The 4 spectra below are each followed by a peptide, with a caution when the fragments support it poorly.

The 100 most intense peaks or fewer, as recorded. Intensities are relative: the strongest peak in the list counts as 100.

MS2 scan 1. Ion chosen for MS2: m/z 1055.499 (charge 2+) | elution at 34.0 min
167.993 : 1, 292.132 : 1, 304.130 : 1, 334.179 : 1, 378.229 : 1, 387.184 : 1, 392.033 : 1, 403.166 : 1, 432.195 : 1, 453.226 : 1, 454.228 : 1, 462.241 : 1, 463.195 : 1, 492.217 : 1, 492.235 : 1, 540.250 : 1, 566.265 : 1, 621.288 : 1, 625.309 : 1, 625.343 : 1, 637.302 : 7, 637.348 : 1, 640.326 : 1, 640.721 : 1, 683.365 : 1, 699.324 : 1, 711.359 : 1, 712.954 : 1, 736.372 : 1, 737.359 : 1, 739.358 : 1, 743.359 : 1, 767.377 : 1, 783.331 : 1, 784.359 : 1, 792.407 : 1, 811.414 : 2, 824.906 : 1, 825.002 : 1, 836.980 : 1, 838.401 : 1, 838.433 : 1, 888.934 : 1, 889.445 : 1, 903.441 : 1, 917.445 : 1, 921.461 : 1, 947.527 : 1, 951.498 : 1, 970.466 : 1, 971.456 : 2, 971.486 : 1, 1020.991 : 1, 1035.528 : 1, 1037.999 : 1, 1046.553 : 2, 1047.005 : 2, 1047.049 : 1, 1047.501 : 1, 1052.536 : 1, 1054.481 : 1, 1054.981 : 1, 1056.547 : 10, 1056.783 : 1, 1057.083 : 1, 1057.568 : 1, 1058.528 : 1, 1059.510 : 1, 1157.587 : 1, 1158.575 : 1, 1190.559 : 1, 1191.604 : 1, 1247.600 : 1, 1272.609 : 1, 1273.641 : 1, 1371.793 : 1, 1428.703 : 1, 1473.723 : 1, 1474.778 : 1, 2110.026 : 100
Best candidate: AVYQYGGVDVHGQVPSYDR - 60%
Neutral mass: 2108.983 Da
Matched peaks:
  540.250 y4+
  637.302 y5+
  736.372 y6+
  1157.587 y10+
  1272.609 y11+
  1428.703 y13+
  743.359 y14++
  888.934 y16++
  970.466 y17++
  334.179 b3+
  462.241 b4+
  625.309 b5+
  838.401 b8+
  1473.723 b14+
  737.359 b14++
  903.441 y8-H2O+
  1047.005 prec-NH3++
  1047.501 prec-NH3++ M+1

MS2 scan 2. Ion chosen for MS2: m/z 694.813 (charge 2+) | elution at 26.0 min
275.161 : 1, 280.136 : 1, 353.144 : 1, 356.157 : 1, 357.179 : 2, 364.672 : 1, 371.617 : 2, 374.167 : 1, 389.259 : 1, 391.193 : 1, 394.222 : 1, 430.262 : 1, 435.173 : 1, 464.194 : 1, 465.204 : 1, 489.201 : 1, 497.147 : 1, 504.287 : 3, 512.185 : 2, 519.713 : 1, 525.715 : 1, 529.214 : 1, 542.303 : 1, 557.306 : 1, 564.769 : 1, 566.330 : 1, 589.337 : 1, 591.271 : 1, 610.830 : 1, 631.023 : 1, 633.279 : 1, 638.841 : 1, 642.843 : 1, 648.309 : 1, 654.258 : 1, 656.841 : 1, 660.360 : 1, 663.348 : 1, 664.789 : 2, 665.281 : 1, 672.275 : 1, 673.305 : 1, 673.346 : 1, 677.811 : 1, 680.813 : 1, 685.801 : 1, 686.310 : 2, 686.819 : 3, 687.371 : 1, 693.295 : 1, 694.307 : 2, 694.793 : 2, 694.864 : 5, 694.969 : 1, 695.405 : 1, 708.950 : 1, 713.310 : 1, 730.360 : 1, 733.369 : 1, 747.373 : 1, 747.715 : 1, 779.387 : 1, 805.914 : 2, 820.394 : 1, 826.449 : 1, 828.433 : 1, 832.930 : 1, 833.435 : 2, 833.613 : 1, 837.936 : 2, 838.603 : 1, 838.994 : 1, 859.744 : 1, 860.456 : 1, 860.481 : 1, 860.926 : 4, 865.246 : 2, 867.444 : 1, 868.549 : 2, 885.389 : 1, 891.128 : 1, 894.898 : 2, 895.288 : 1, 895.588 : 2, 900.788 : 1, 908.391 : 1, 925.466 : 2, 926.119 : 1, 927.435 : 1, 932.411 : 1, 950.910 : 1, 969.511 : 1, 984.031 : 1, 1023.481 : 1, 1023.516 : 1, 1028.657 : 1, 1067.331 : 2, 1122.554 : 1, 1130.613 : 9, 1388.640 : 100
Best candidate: C[Pyro-carbamidomethyl]DNRLNEISER - 30%
Neutral mass: 1387.611 Da
Matched peaks:
  391.193 y3+
  504.287 y4+
  747.373 y6+
  860.456 y7+
  1130.613 y9+
  374.167 y3-NH3+
  685.801 prec-H2O++
  686.310 prec-NH3++

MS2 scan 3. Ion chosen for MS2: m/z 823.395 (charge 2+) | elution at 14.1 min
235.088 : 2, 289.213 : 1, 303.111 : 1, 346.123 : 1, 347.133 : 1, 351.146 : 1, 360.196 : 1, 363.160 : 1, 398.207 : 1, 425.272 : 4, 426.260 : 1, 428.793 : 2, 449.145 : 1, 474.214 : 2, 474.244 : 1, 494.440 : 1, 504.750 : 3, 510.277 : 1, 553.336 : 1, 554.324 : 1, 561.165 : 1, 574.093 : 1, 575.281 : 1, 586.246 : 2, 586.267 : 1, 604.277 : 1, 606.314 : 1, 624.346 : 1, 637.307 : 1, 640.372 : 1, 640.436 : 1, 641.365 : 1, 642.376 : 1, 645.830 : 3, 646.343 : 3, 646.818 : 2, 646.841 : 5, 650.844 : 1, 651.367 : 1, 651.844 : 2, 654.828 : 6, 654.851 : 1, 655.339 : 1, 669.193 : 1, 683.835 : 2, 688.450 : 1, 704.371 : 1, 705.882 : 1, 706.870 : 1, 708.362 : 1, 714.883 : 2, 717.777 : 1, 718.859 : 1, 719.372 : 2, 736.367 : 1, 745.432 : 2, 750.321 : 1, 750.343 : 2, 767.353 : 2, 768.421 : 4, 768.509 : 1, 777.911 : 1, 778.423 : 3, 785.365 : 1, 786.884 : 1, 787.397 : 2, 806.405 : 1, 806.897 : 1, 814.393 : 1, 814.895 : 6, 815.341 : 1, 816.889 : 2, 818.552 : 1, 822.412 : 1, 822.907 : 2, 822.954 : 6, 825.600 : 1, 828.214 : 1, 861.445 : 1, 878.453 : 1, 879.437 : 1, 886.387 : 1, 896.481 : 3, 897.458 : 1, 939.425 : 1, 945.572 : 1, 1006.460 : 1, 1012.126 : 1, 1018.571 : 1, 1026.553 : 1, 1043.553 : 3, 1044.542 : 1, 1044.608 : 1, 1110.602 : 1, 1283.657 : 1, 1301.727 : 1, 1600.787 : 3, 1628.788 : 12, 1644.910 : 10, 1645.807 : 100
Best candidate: [Carbamidomethyl]-C[Carbamidomethyl]QKEFQQSQHLR - 25%; else C[Carbamidomethyl]QK[Carbamidomethyl]EFQQSQHLR - 10%
Neutral mass: 1644.775 Da
Matched peaks for the first candidate:
  425.272 y3+
  553.336 y4+
  640.372 y5+
  768.421 y6+
  896.481 y7+
  1043.553 y8+
  650.844 y10++
  714.883 y11++
  346.123 b2+
  474.214 b3+
  750.321 b5+
  1006.460 b7+
  1283.657 y10-NH3+
  705.882 y11-H2O++
  586.246 b4-NH3+
  814.393 prec-H2O++
  814.895 prec-NH3++
  1645.807 prec+

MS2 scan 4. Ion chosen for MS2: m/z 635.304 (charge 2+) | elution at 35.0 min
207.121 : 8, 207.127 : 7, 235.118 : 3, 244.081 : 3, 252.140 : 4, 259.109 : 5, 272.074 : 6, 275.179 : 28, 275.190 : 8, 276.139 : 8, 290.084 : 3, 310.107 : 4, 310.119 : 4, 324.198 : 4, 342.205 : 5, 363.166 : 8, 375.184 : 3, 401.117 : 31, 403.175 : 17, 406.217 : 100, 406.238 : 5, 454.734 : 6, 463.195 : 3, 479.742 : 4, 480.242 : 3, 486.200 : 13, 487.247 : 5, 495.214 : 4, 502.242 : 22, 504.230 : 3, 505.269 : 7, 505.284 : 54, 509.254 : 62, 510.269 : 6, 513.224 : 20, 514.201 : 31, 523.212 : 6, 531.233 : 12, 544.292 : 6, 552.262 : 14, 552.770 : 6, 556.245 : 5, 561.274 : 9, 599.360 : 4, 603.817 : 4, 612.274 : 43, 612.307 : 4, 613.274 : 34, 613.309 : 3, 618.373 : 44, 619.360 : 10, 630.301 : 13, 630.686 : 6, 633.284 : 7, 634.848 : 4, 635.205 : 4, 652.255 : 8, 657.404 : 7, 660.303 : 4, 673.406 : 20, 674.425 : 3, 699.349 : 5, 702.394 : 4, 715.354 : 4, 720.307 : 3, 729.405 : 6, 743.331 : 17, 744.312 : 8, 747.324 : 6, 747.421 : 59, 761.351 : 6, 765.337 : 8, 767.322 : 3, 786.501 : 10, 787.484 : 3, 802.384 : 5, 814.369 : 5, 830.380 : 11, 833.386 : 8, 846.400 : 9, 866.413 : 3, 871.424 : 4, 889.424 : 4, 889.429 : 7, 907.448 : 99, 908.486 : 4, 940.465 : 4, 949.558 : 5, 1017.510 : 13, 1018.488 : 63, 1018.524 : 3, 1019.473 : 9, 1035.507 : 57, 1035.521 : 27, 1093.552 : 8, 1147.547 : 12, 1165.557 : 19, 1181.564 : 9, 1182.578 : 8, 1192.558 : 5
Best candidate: SFQC[Carbamidomethyl]ELVMAK[Carbamidomethyl] - 50%; else SFQC[Carbamidomethyl]ELVM[Carbamidomethyl]AK - 20%
Neutral mass: 1268.593 Da
Matched peaks for the first candidate:
  275.179 y2+
  406.217 y3+
  505.284 y4+
  618.373 y5+
  747.421 y6+
  907.448 y7+
  1035.507 y8+
  363.166 b3+
  523.212 b4+
  652.255 b5+
  765.337 b6+
  729.405 y6-H2O+
  889.429 y7-H2O+
  1017.510 y8-H2O+
  1018.488 y8-NH3+
  509.254 y8-H2O++
  1165.557 y9-NH3+
  747.324 b6-H2O+
  846.400 b7-H2O+
  272.074 int. C[Carbamidomethyl]E-H2O
  276.139 int. FQ
  290.084 int. C[Carbamidomethyl]E
  324.198 int. ELV-H2O
  342.205 int. ELV
  502.242 int. C[Carbamidomethyl]ELV
  531.233 int. QC[Carbamidomethyl]EL

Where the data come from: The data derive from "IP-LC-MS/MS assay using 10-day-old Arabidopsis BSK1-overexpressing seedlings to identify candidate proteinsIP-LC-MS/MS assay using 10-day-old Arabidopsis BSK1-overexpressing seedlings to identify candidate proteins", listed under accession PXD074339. The sample derives from Arabidopsis thaliana. Sample details: material: seedlings; time: 10 days; extract: anti-GFP immunoprecipitation. Protein digestion was performed with trypsin. Instrument: timsTOF Pro; fragmentation: CID.